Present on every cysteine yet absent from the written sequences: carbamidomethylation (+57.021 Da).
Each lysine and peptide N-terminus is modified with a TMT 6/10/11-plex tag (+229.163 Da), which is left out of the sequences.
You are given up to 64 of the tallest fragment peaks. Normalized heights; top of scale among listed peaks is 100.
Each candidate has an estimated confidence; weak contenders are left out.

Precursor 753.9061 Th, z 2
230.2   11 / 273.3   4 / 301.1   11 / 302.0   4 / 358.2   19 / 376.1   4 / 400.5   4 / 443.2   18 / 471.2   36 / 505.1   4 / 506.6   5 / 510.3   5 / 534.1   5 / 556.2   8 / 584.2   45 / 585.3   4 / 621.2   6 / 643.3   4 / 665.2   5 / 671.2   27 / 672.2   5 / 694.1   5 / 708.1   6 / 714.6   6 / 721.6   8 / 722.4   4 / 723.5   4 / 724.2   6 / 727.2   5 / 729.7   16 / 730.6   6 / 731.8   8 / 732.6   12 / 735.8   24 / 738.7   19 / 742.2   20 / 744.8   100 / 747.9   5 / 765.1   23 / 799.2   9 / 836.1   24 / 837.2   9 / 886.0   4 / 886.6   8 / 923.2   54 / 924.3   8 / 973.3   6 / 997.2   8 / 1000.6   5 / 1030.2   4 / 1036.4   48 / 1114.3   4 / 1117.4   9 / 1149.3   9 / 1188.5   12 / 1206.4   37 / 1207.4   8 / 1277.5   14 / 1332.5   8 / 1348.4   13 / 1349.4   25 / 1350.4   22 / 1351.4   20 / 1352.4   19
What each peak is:
y6	534.1
y7 +S	621.2
y8 +S	708.1
y9 +G	765.1
y10 +A	836.1
y11 +S	923.2
y12 +L	1036.4
y13 +L	1149.3
y14 +G	1206.4
b1 +A	301.1
b2 +G	358.2
b3 +L	471.2
b4 +L	584.2
b5 +S	671.2
b6 +A	742.2
b7 +G	799.2
b9 +SS	973.3
b11 +GS	1117.4
b12 +A	1188.5
b14 +GS	1332.5
b6-H2O	724.2
a3	443.2
a4	556.2
a5	643.3
prec-H2O++	744.8
b4 isotope	585.3
b5 isotope	672.2
y10 isotope	837.2
y11 isotope	924.3
y14 isotope	1207.4
Plausible peptides:
- AGLLSAGSSGSAGSR - high, 99%
PTMs: only the fixed ones; Chemical formula: C58[13C]4H108N19[15N]O23; Calculated monoisotopic mass: 1505.8001 Da; Protein: C-Jun-amino-terminal kinase-interacting protein 1 (Mapk8ip1, Q9WVI9); Protein positions: 72-86; Organism: Mus musculus; Neutral mass: 1505.798 Da; Order taken from the database: G10-S11, G13-S14

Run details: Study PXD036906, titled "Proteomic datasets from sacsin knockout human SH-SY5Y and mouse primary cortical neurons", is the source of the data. The material is from Mus musculus. Enzyme: trypsin. Peptides were fragmented with CID. Fragments were measured at unit resolution, so match them within 0.5 m/z.